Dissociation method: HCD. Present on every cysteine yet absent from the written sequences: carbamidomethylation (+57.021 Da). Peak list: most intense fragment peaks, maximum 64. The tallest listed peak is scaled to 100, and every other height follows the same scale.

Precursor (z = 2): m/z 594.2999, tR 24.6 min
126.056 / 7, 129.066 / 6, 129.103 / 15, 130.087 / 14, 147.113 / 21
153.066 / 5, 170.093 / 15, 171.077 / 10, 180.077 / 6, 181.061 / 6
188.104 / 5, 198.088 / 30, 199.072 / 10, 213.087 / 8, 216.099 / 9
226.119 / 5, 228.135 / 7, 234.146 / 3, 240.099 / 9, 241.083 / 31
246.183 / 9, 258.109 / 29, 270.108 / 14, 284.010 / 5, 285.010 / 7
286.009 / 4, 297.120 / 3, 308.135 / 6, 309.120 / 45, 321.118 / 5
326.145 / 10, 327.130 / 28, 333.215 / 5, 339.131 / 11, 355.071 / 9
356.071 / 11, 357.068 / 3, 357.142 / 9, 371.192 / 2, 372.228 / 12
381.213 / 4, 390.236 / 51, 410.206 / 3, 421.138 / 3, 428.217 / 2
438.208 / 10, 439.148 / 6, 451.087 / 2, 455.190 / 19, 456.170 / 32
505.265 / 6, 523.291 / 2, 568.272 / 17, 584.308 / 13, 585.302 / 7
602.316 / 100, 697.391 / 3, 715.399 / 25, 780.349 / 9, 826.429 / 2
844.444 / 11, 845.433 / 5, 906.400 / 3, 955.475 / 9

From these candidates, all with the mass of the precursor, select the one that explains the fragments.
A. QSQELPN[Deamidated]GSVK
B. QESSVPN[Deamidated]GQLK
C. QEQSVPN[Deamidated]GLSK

(A)

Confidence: 99%
Ion assignments: {"y(1)-H2O": 129.103, "y(1)-NH3": 130.087, "y(1)": 147.113, "a(2)": 188.104, "b(2)-H2O": 198.088, "b(2)-NH3": 199.072, "internal PN[Deamidated]": 213.087, "b(2)": 216.099, "internal QE-H2O": 240.099, "y(2)": 246.183, "internal QE": 258.109, "internal PN[Deamidated]G": 270.108, "b(3)-H2O": 326.145, "b(3)-NH3": 327.130, "y(3)": 333.215, "internal PN[Deamidated]GS": 357.142, "internal QEL": 371.192, "y(4)-H2O": 372.228, "y(4)": 390.236, "b(4)-H2O": 455.190, "b(4)-NH3": 456.170, "y(5)": 505.265, "b(5)-H2O": 568.272, "y(6)-H2O": 584.308, "y(6)": 602.316, "y(7)-H2O": 697.391, "y(7)": 715.399, "b(7)-H2O": 780.349, "y(8)-H2O": 826.429, "y(8)": 844.444, "y(9)-NH3": 955.475}